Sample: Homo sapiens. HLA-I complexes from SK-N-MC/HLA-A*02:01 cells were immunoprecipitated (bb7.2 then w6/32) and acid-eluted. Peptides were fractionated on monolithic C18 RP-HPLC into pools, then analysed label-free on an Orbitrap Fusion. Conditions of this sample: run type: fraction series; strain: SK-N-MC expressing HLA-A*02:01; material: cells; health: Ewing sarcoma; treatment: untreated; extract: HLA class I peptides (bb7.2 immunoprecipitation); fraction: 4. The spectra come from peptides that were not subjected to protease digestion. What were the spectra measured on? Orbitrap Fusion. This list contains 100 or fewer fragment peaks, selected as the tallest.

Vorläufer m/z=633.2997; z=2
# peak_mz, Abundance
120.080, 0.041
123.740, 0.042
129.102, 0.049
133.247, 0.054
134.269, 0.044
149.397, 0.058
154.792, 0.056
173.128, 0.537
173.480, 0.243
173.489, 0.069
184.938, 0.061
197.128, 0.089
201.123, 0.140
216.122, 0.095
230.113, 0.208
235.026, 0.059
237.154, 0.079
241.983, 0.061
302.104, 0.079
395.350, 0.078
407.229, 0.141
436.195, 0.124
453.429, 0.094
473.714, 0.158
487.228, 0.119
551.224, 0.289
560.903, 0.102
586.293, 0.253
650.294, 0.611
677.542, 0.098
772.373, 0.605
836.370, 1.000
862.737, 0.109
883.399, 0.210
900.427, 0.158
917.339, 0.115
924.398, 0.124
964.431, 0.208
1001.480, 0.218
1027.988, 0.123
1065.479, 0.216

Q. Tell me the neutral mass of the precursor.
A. A neutral mass of 1264.585 Da follows from (m/z − 1.00728) × 2.

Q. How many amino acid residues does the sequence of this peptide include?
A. Residue count: 10.

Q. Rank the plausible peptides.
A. SLTQWVDRNM[Oxidation]
Assignment confidence: confident, 99%

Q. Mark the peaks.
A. 173.13 a2, 201.12 b2, 230.11 int(TQ), 436.20 y3, 473.71 y7-18^2+, 487.23 y4-64, 551.22 y4, 586.29 y5-64, 650.29 y5, 772.37 y6-64, 836.37 y6, 900.43 y7-64, 964.43 y7, 1001.48 y8-64, 1065.48 y8

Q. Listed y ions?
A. y3, y4, y5, y6, y7 and y8.

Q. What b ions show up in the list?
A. b2.

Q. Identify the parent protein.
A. S100P-binding protein (S100PBP, Q96BU1), residues 384 to 393.

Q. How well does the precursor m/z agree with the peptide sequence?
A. Expected m/z 633.3008; deviation -1.7 ppm.